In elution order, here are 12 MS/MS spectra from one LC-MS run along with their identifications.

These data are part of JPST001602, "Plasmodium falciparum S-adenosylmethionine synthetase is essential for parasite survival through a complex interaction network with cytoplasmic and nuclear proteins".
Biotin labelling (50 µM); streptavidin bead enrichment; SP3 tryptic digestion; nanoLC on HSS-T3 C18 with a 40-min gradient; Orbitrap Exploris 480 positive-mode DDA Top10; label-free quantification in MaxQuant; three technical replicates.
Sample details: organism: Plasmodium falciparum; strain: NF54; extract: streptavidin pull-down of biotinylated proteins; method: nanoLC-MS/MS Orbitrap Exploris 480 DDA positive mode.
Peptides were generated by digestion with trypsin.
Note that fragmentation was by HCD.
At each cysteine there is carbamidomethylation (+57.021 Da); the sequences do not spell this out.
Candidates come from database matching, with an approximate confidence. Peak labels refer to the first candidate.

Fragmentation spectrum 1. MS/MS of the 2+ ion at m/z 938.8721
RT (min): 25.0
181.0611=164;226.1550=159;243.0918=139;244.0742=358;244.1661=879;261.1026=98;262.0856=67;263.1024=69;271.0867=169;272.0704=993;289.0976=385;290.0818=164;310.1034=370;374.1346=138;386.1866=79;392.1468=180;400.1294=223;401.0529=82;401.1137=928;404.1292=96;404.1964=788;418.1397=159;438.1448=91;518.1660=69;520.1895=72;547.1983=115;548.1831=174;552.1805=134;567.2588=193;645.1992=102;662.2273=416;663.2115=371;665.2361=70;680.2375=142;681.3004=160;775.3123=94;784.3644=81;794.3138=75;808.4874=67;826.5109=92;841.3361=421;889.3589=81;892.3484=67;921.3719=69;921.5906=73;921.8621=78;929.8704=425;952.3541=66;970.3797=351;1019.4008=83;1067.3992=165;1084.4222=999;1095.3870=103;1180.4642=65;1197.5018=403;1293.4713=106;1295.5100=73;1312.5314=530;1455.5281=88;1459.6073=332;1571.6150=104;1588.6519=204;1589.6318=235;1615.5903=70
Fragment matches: 244.1661 y2; 404.1964 y3; 567.2588 y4; 681.3004 y5; 841.3361 y6; 970.3797 y7; 1084.4222 y8; 1197.5018 y9; 1312.5314 y10; 1459.6073 y11; 1588.6519 y12; 289.0976 b2; 418.1397 b3; 680.2375 b5; 226.1550 y2-H2O; 386.1866 y3-H2O; 1067.3992 y8-NH3; 1295.5100 y10-NH3; 1571.6150 y12-NH3; 271.0867 b2-H2O; 272.0704 b2-NH3; 400.1294 b3-H2O; 401.1137 b3-NH3; 547.1983 b4-H2O; 548.1831 b4-NH3; 662.2273 b5-H2O; 663.2115 b5-NH3; 775.3123 b6-H2O; 889.3589 b7-H2O; 1455.5281 b11-H2O; 261.1026 a2; 929.8704 parent-H2O 2+; 262.0856 int CE-CO; 263.1024 int FD; 290.0818 int CE; 374.1346 int EFD-H2O; 392.1468 int EFD; 438.1448 int CNY; 518.1660 int NECN; 552.1805 int CEFD
Best candidate: QCEFDINECNYCPK
Reliability: near certain
Close rivals: -
Bond coverage: 11 of 13
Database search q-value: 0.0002

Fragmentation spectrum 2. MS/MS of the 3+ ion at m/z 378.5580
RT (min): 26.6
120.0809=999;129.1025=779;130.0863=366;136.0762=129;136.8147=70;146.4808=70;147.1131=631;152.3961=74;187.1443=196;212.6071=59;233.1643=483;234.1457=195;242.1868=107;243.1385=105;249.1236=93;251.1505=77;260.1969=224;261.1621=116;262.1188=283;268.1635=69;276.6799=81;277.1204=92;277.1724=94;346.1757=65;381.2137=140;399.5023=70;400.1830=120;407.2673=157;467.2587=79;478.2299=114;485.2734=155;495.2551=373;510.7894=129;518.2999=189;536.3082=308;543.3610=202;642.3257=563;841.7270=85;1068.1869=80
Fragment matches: 147.1131 y1; 260.1969 y2; 407.2673 y3; 536.3082 y4; 510.7894 y8 2+; 242.1868 b2; 485.2734 b4; 243.1385 b4 2+; 129.1025 y1-H2O; 130.0863 y1-NH3; 518.2999 y4-H2O; 467.2587 b4-H2O; 233.1643 int FL-CO; 249.1236 int EF-CO; 261.1621 int FL; 277.1204 int EF; 120.0809 F immonium
Best candidate: LKNEIEFLK
Reliability: near certain
Close rivals: -
Bond coverage: 7 of 8
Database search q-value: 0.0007

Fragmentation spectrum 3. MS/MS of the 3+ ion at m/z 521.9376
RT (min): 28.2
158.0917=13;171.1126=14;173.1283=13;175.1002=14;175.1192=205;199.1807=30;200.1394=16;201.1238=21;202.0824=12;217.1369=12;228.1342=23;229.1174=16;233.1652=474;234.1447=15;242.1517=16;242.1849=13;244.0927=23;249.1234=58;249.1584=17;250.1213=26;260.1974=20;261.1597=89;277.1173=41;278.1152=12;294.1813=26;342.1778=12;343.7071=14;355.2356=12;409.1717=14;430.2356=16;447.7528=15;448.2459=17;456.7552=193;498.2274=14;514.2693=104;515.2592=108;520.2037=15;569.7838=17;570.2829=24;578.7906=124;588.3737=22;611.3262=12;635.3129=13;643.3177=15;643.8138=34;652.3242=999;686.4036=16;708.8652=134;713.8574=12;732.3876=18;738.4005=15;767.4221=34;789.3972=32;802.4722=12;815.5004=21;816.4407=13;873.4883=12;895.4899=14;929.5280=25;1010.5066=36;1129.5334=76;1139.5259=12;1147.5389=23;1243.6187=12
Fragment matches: 175.1192 y1; 515.2592 y4; 456.7552 y7 2+; 514.2693 y8 2+; 578.7906 y9 2+; 652.3242 y10 2+; 708.8652 y11 2+; 261.1597 b2; 158.0917 y1-NH3; 498.2274 y4-NH3; 767.4221 y6-NH3; 447.7528 y7-H2O 2+; 448.2459 y7-NH3 2+; 1010.5066 y8-NH3; 569.7838 y9-H2O 2+; 643.3177 y10-H2O 2+; 643.8138 y10-NH3 2+; 233.1652 a2; 242.1517 int QI; 244.0927 int DQ; 249.1234 int FE-CO; 277.1173 int FE; 520.2037 int FEDQ; 570.2829 y9-H2O 2+ isotope
Best candidate: FIFEDQIRPQDR
Reliability: near certain
Close rivals: -
Bond coverage: 7 of 11
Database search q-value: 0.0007

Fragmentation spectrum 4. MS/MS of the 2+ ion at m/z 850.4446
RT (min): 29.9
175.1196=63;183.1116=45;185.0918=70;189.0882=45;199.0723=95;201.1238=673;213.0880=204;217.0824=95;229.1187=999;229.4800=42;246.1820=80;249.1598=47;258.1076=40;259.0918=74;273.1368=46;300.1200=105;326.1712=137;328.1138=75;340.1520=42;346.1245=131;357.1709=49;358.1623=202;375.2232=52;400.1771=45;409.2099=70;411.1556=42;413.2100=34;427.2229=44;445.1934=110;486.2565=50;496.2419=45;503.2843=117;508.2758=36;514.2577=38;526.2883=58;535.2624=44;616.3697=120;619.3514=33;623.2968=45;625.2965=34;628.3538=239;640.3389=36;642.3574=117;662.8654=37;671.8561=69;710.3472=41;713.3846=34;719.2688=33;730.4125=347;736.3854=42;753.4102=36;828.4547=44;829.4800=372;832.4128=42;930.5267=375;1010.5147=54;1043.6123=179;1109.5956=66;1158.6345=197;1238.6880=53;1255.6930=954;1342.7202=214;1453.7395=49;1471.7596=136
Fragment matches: 246.1820 y2; 375.2232 y3; 503.2843 y4; 616.3697 y5; 730.4125 y6; 829.4800 y7; 930.5267 y8; 1043.6123 y9; 1158.6345 y10; 1255.6930 y11; 628.3538 y11 2+; 1342.7202 y12; 1471.7596 y13; 736.3854 y13 2+; 229.1187 b2; 358.1623 b3; 445.1934 b4; 486.2565 y4-NH3; 713.3846 y6-NH3; 619.3514 y11-H2O 2+; 662.8654 y12-H2O 2+; 1453.7395 y13-H2O; 340.1520 b3-H2O; 201.1238 a2; 185.0918 int SP; 189.0882 int ES-CO; 199.0723 int ES-H2O; 213.0880 int PD; 217.0824 int ES; 258.1076 int QE; 259.0918 int EE; 300.1200 int SPD; 326.1712 int PDL; 328.1138 int EES-H2O; 346.1245 int EES; 427.2229 int PDLT; 526.2883 int PDLTV
Best candidate: VEESPDLTVNLQEVK
Reliability: near certain
Close rivals: -
Bond coverage: 12 of 14
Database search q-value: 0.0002

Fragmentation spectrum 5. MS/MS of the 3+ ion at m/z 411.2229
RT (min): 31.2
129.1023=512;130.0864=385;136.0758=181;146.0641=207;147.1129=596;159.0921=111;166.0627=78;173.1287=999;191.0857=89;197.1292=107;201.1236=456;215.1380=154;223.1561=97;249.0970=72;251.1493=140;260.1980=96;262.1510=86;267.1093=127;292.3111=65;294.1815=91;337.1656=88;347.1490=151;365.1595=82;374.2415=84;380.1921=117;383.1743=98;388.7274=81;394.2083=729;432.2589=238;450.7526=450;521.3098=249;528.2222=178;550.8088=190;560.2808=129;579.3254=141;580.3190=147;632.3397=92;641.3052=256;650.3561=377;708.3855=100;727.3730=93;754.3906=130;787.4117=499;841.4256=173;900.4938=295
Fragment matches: 147.1129 y1; 260.1980 y2; 374.2415 y3; 521.3098 y4; 650.3561 y5; 787.4117 y6; 394.2083 y6 2+; 900.4938 y7; 450.7526 y7 2+; 550.8088 y9 2+; 129.1023 y1-H2O; 130.0864 y1-NH3; 632.3397 y5-H2O; 191.0857 a2; 173.1287 int SI-CO; 201.1236 int SI; 223.1561 int LH-CO; 249.0970 int HE-H2O; 251.1493 int LH; 267.1093 int HE; 380.1921 int LHE; 528.2222 int HEFN
Best candidate: MSILHEFNIK
Reliability: near certain
Close rivals: -
Bond coverage: 8 of 9
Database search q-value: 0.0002

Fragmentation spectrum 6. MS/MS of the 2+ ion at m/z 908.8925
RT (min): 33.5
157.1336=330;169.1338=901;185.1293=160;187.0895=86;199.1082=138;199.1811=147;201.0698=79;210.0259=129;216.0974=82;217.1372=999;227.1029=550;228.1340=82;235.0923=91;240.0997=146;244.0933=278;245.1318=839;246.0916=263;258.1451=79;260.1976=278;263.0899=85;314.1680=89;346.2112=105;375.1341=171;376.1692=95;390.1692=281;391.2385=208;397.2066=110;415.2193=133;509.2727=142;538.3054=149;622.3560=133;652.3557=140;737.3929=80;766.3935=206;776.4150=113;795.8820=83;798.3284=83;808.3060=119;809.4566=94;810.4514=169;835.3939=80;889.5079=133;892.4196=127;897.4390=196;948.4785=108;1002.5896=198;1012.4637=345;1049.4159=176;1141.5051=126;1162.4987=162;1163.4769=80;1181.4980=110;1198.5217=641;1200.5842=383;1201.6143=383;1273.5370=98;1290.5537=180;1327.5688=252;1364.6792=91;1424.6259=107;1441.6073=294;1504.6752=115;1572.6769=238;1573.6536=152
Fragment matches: 260.1976 y2; 391.2385 y3; 538.3054 y4; 652.3557 y5; 766.3935 y6; 897.4390 y7; 1012.4637 y8; 1141.5051 y9; 1198.5217 y10; 1327.5688 y11; 1441.6073 y12; 1572.6769 y13; 245.1318 b2; 376.1692 b3; 1181.4980 y10-NH3; 217.1372 a2; 375.1341 int MNE
Best candidate: LMMNEGEDMNNFMIK
Reliability: near certain
Close rivals: -
Bond coverage: 12 of 14
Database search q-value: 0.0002

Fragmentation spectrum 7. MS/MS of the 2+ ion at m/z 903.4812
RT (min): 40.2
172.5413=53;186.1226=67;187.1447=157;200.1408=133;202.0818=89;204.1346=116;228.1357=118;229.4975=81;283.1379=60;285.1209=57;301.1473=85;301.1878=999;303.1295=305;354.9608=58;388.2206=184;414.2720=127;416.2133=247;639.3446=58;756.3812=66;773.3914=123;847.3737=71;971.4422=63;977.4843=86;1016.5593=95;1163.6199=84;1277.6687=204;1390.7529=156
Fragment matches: 204.1346 y2; 301.1878 y3; 414.2720 y4; 1016.5593 y9; 1163.6199 y10; 1277.6687 y11; 1390.7529 y12; 303.1295 b3; 416.2133 b4; 186.1226 y2-H2O; 285.1209 b3-H2O; 773.3914 b7-NH3; 388.2206 a4; 200.1408 int NI-CO; 202.0818 int SN; 228.1357 int NI
Best candidate: TSNIINFESLCIIPGK
Reliability: near certain
Close rivals: -
Bond coverage: 8 of 15
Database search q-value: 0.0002

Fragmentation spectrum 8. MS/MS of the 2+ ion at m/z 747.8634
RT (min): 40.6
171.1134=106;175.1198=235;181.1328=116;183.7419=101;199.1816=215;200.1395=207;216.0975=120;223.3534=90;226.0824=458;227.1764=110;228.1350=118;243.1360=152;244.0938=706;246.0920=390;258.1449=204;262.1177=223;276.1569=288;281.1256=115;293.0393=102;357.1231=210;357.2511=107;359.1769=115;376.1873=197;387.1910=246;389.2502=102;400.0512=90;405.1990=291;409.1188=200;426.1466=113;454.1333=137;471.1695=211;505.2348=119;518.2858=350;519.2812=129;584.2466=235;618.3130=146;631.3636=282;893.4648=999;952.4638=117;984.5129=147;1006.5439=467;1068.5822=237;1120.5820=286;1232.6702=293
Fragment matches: 276.1569 y2; 405.1990 y3; 518.2858 y4; 631.3636 y5; 893.4648 y7; 1006.5439 y8; 1120.5820 y9; 244.0938 b2; 258.1449 y2-H2O; 387.1910 y3-H2O; 226.0824 b2-H2O; 357.1231 b3-H2O; 471.1695 b4-H2O; 584.2466 b5-H2O; 216.0975 a2; 199.1816 int II-CO; 200.1395 int NI-CO; 227.1764 int II; 228.1350 int NI; 243.1360 int IE; 246.0920 int NM; 359.1769 int MNI; 376.1873 int IFD
Best candidate: ENMNIFDIIEEK
Reliability: near certain
Close rivals: -
Bond coverage: 8 of 11
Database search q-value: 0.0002

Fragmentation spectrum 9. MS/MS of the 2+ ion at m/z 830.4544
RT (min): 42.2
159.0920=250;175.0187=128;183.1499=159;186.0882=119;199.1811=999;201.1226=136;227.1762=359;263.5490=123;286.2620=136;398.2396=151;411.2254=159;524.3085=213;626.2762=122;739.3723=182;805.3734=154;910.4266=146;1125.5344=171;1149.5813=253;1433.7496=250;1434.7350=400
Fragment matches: 411.2254 y3; 524.3085 y4; 1149.5813 y9; 1433.7496 y12; 227.1762 b2; 398.2396 b4; 199.1811 a2
Best candidate: LIGNIDSYFLLYTK
Reliability: very likely
Close rivals: -
Bond coverage: 5 of 13
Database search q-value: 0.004

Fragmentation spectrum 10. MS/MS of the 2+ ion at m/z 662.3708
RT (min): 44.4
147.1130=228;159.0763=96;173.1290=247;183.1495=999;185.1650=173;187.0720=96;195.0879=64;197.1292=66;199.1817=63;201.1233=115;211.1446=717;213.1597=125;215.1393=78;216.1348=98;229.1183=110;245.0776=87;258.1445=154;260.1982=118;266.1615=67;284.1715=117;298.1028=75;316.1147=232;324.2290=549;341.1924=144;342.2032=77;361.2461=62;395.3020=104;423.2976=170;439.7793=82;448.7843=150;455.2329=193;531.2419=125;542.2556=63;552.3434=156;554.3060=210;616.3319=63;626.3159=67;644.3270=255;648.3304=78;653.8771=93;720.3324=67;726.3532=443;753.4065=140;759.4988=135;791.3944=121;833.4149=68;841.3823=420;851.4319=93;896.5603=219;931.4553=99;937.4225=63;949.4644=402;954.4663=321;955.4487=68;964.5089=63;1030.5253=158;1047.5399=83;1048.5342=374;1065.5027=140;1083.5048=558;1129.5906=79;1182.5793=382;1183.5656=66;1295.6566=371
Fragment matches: 147.1130 y1; 260.1982 y2; 201.1233 b2; 720.3324 b6-H2O; 173.1290 a2
Best candidate: SLENFFNIVLK
Reliability: very likely
Close rivals: -
Bond coverage: 3 of 10
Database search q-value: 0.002

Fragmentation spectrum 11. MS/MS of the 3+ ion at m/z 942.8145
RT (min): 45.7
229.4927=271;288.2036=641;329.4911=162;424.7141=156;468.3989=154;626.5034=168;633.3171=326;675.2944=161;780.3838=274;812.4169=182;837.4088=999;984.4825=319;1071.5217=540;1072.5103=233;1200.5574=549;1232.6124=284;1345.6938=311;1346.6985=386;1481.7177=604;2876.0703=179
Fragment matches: 288.2036 y2; 633.3171 y5; 780.3838 y6; 837.4088 y7; 984.4825 y8; 1071.5217 y9; 1200.5574 y10; 1481.7177 y13; 1232.6124 b11; 1345.6938 b12; 1346.6985 b12 isotope
Best candidate: VGTPLYMVHAYIPAIESFGFETDLR
Reliability: very likely
Close rivals: -
Bond coverage: 9 of 24
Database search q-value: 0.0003

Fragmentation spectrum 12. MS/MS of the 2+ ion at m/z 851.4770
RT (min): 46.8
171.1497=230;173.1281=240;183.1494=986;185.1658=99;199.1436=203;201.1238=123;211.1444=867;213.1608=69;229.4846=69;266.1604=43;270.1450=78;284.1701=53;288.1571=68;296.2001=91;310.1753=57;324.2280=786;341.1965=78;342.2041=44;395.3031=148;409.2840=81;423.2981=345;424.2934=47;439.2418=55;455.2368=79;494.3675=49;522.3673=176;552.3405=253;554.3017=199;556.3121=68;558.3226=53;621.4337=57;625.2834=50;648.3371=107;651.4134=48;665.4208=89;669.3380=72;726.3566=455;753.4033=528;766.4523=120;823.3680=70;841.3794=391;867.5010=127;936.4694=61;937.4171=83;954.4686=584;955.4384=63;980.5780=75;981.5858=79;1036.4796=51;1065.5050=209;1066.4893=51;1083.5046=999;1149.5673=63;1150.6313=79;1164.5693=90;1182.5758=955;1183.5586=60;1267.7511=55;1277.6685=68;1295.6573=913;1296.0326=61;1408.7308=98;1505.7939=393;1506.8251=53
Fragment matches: 310.1753 y2; 556.3121 y4; 766.4523 y6; 867.5010 y7; 980.5780 y8; 1267.7511 y11; 201.1238 b2; 288.1571 b3; 270.1450 b3-H2O; 173.1281 a2; 981.5858 y8 isotope
Best candidate: TVSFSSLITPLFVYK
Reliability: very likely
Close rivals: -
Bond coverage: 8 of 14
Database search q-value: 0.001